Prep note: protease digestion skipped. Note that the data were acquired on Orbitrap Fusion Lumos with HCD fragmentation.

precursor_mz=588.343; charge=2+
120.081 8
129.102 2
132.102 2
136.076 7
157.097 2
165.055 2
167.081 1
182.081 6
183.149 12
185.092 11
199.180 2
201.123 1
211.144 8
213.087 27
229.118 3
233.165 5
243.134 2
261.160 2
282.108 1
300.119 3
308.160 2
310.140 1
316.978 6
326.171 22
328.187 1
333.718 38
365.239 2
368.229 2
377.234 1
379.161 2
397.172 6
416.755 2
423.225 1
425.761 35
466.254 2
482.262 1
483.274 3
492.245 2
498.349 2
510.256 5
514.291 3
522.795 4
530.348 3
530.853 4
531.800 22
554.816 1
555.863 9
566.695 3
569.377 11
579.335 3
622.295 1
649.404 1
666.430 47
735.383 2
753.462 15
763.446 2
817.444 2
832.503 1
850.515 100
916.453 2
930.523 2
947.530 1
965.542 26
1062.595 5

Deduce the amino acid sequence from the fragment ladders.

The neutral mass calculated from the precursor m/z 588.343 and charge 2+ is 1174.671 Da.

With water plus a proton (19.018) as the starting point, the y ladder from the C-terminus reads:
y1 132.102: +113.084 = L/I
y? 569.377: +437.275 = an unread stretch
y? 666.430: +97.053 = P
y? 753.462: +87.032 = S
y? 850.515: +97.053 = P
y? 965.542: +115.027 = D
y? 1062.595: +97.053 = P
Remainder from the last y ion to MH+: 113.08 = L/I

b series from the N-terminal end, starting value H+ (1.007):
b2 211.144: +210.137 = tentatively L/I + P, order unknown
b3 326.171: +115.027 = D
b4 423.225: +97.054 = P
b5 510.256: +87.031 = S

These steps get as far as LPDPSP<437.275>L, leaving the gaps open. L is written for L/I.

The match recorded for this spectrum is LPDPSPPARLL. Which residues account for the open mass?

PARL weighs 437.275, for the gap of 437.275.
Its calculated mass is 1174.671 Da, and the precursor gives 1174.671.

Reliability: 99%
Annotated peaks:
y1	132.102
y5	569.377
y6	666.430
y6++	333.718
y7	753.462
y7++	377.234
y8	850.515
y8++	425.761
y9	965.542
y9++	483.274
y10	1062.595
y10++	531.800
b2	211.144
b3	326.171
b4	423.225
b5	510.256
b9++	466.254
b10++	522.795
y6-NH3	649.404
y7-H2O++	368.229
y8-H2O	832.503
y8-H2O++	416.755
y9-H2O	947.530
b3-H2O	308.160
b5-H2O	492.245
a2	183.149
a5	482.262
p-H2O++	579.335
int. PS-CO	157.097
int. PS-H2O	167.081
int. PS	185.092
int. PD	213.087
int. DPS-H2O	282.108
int. DPS	300.119
int. PDP	310.140
int. PDPS	397.172